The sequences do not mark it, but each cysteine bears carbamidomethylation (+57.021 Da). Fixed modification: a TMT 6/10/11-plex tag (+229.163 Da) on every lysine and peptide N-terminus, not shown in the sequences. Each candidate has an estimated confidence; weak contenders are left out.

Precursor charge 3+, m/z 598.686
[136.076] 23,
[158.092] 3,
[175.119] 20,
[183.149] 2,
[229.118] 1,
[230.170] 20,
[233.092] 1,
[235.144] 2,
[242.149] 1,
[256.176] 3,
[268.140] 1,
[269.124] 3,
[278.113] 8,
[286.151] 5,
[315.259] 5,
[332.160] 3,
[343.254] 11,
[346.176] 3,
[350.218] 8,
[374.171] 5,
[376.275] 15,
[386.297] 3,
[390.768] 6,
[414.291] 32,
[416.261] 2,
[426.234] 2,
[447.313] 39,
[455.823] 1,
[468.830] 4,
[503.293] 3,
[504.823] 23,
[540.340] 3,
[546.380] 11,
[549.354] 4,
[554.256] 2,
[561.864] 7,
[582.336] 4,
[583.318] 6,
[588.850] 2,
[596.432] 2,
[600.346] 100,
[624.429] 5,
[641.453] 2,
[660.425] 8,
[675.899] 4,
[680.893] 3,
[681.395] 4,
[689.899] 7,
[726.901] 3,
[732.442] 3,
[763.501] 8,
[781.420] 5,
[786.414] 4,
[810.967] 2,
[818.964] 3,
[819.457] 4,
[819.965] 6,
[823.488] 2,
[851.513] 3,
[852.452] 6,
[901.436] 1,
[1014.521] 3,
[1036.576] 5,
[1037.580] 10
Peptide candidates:
- LAPLRLDADPSLQR: 0.99
Modified residues: only the fixed ones
Molecular formula: C76[13C]4H137N22[15N]O23
Monoisotopic mass: 1793.0362 Da
Intensity explained: 66%
Protein match: Keratin, type II cytoskeletal 7 (KRT7, P08729)
Protein's organism: Homo sapiens
Neutral mass: 1793.036 Da
Cleavage: one end was not made by the enzyme
Stretches of unproven order: P3-L4, L12-Q13
Annotation: 158.092 (y1-NH3), 175.119 (y1), 229.118 (int(LD)), 230.170 (intact tag), 242.149 (int(LQ)), 286.151 (y2-NH3), 315.259 (a1), 343.254 (b1), 386.297 (a2), 390.768 (b5^2), 414.291 (b2), 416.261 (y3), 426.234 (int(PSLQ)), 447.313 (b6^2), 503.293 (y4), 504.823 (b7^2), 540.340 (b8^2), 582.336 (y5-H2O), 583.318 (y5-NH3), 588.850 (b9-H2O^2), 596.432 (a4), 600.346 (y5), 624.429 (b4), 680.893 (b11-H2O^2), 681.395 (b11-H2O^2+i), 689.899 (b11^2), 763.501 (b5-NH3), 786.414 (y7), 901.436 (y8), 1014.521 (y9)

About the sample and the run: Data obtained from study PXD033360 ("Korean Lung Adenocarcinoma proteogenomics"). This sample is of Homo sapiens origin. Recorded for this sample: material: lung tissue; clinical group: never-smoker lung adenocarcinoma without EGFR or ALK alteration; extract: tryptic peptides, high-pH reversed-phase fraction, global proteome; fraction: 10. Digestion: trypsin. Fragmentation was carried out by HCD, with Q Exactive as the instrument.